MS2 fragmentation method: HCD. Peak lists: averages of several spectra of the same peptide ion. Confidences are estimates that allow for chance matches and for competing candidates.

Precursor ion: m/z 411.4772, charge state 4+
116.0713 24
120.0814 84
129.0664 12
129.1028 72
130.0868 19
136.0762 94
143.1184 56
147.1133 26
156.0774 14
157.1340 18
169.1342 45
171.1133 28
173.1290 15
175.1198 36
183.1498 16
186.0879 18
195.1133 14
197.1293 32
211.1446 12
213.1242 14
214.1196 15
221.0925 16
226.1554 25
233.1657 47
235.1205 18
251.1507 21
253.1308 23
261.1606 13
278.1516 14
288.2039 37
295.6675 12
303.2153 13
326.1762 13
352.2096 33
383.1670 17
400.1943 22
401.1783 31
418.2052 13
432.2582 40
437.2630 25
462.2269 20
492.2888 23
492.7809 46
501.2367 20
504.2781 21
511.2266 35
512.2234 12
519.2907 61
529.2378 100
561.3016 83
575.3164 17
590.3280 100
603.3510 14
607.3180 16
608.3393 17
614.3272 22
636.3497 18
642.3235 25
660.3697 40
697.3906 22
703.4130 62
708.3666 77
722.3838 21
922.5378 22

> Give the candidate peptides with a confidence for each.
  ERDQLQGILASERK (near certain, 99%)

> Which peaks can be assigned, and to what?
129.1028 y1-H2O+ | 130.0868 y1-NH3+ | 147.1133 y1+ | 295.6675 y5++ | 303.2153 y2+ | 352.2096 y6++ | 383.1670 b3-H2O+ | 400.1943 int(RDQ) | 401.1783 b3+ | 432.2582 y3+ | 437.2630 y8++ | 492.2888 y9-H2O++ | 492.7809 y9-NH3++ | 501.2367 a4+ | 511.2266 b4-H2O+ | 512.2234 b4-H2O+ iso1 | 519.2907 y4+ | 529.2378 b4+ | 590.3280 y5+ | 614.3272 a5+ | 642.3235 b5+ | 703.4130 y6+

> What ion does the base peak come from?
m/z 529.2378 is b4+: the first 4 residues (ERDQ), charge 1+.